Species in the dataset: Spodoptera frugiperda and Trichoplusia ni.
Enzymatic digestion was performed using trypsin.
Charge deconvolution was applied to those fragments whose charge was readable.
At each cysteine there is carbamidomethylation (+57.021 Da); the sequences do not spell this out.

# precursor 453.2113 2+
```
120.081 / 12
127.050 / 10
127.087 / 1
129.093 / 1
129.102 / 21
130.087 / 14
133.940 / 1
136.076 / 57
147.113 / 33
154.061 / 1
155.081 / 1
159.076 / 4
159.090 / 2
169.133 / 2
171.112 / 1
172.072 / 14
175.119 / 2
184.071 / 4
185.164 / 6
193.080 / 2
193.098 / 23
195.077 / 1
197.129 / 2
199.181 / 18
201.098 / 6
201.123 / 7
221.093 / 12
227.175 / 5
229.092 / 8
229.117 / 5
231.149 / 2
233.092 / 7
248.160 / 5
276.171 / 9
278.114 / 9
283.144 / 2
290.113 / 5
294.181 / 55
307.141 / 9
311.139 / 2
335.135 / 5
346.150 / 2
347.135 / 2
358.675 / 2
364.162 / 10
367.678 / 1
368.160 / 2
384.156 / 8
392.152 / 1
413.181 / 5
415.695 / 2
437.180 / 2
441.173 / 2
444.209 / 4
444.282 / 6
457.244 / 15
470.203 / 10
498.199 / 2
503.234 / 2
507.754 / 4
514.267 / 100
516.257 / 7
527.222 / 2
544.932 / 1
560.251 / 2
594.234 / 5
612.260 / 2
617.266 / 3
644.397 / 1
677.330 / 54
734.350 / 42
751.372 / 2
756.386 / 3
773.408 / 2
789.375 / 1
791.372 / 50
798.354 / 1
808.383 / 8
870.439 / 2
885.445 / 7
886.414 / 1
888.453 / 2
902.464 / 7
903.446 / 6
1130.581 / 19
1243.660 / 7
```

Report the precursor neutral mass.
904.408 Da = 2 × (m/z − 1.00728).

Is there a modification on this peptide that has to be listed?
Negative.

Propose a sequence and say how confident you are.
1. GGGGYGYFK (0.99)

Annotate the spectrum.
120.08: imm(F)
129.10: y1-H2O
130.09: y1-NH3
136.08: imm(Y)
147.11: y1
154.06: b3-H2O
172.07: b3
193.10: internal-GY-CO
201.10: a4
221.09: internal-GY
229.09: b4
276.17: y2-H2O
278.11: internal-GGY
283.14: internal-YF-CO
294.18: y2
311.14: internal-YF
335.14: internal-GGGY
364.16: a5
367.68: y6^2
368.16: internal-GYF
384.16: internal-YGY
392.15: b5
444.21: p-H2O^2
457.24: y3
514.27: y4
594.23: b7-H2O
677.33: y5
734.35: y6
791.37: y7

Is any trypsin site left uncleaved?
Zero missed sites.

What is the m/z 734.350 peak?
The signal at m/z 734.350 is annotated y6: the last 6 residues (GYGYFK), charge 1+.

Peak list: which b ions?
b3, b4 and b5.

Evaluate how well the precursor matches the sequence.
Against the calculated m/z of 453.2112, the error is +0.1 ppm.